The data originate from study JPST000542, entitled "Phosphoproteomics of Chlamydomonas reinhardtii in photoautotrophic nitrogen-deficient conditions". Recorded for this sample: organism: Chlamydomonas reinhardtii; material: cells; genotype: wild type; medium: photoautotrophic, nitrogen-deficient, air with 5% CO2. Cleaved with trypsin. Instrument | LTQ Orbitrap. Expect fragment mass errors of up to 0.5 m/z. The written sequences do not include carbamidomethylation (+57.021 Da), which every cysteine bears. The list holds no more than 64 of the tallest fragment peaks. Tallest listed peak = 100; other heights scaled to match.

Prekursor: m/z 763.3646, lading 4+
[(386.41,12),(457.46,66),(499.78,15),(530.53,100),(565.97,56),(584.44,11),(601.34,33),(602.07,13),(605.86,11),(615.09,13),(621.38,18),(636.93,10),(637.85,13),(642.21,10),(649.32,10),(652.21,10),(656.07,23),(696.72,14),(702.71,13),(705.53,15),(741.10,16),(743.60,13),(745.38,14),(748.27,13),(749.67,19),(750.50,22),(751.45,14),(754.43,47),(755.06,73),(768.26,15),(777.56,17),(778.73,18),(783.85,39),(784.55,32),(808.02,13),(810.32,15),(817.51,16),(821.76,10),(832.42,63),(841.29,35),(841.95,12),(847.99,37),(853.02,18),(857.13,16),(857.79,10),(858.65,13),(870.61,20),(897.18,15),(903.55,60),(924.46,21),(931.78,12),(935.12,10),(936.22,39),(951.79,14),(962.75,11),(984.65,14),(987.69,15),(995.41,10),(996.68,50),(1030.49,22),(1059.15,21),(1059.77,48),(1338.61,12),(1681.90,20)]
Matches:
#1 ILVEEVS[Phospho]DDEEGGTQPAAAPPPRPEPAAK (prob. 85%)
Chemical formula: C128H205N34O50P | Matched intensity: 42% | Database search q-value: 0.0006 | Measured neutral mass: 3049.429 Da
Interpreted peaks:
[(386.41,12) y4,(457.46,66) y14+++,(499.78,15) ?,(530.53,100) y10++,(565.97,56) y11++ or y18-H2O+++,(584.44,11) b5,(601.34,33) y12++,(602.07,13) ?,(605.86,11) ?,(615.09,13) y19+++,(621.38,18) ?,(636.93,10) ?,(637.85,13) ?,(642.21,10) ?,(649.32,10) ?,(652.21,10) ?,(656.07,23) ?,(696.72,14) ?,(702.71,13) ?,(705.53,15) ?,(741.10,16) ?,(743.60,13) ?,(745.38,14) ?,(748.27,13) ?,(749.67,19) y15++,(750.50,22) y7-H2O,(751.45,14) ?,(754.43,47) ?,(755.06,73) ?,(768.26,15) ?,(777.56,17) b14++,(778.73,18) ?,(783.85,39) ?,(784.55,32) ?,(808.02,13) ?,(810.32,15) ?,(817.51,16) ?,(821.76,10) ?,(832.42,63) b15-H2O++ or b7-H2O,(841.29,35) b16-H3PO4++ or b15++,(841.95,12) ?,(847.99,37) ?,(853.02,18) ?,(857.13,16) y18++,(857.79,10) ?,(858.65,13) ?,(870.61,20) ?,(897.18,15) ?,(903.55,60) ?,(924.46,21) ?,(931.78,12) ?,(935.12,10) ?,(936.22,39) ?,(951.79,14) ?,(962.75,11) y9,(984.65,14) ?,(987.69,15) b19-H2O++,(995.41,10) ?,(996.68,50) b19++,(1030.49,22) ?,(1059.15,21) ?,(1059.77,48) y10,(1338.61,12) b11,(1681.90,20) b15]